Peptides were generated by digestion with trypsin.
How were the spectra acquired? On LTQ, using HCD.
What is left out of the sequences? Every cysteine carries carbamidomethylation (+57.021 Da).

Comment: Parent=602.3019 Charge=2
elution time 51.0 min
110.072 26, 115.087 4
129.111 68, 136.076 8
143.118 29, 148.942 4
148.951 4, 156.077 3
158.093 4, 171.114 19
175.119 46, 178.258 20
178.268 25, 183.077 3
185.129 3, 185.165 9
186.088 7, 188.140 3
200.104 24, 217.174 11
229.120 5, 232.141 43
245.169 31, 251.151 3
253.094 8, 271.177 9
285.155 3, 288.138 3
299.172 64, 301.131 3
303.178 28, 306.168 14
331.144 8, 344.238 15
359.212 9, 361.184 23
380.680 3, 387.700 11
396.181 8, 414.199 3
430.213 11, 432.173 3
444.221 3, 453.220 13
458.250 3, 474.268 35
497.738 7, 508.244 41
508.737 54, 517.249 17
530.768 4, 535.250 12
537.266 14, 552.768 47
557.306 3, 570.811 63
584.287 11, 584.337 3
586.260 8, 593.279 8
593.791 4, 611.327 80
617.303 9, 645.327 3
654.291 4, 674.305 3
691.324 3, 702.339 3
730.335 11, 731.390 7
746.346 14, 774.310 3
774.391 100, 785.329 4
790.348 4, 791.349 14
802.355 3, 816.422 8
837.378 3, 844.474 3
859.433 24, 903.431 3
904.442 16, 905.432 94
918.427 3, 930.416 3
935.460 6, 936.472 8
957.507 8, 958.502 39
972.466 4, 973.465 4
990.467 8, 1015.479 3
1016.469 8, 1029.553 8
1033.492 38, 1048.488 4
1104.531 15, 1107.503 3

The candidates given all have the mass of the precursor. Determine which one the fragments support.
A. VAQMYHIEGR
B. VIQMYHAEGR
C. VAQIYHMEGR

Option A: VAQMYHIEGR. b and y ions with a match: 20 for A, 6 for B and 12 for C.

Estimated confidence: very high
Fragment assignments:
y6 774.39
y7 905.43
y5 611.33
b3 299.17
y8-NH3 2+ 508.74
y9 2+ 552.77
y1 175.12
y2 232.14
y8-H2O 2+ 508.24
y8 1033.49
y4 474.27
a2 143.12
H immonium 110.07
int(AQ) 200.10
y3 361.18
b2 171.11
y8 2+ 517.25
y9 1104.53
y5 2+ 306.17
y7 2+ 453.22
y6 2+ 387.70
b4 430.21
b6 730.34
a3 271.18
Y immonium 136.08
y8-NH3 1016.47
b5 593.28
int(AQM) 331.14
y1-NH3 158.09
parent-NH3 2+ 593.79
b8 13C 973.47
b8 972.47
y8-H2O 1015.48
a6 702.34
int(HI) 251.15
int(YH) 301.13
int(MYH) 432.17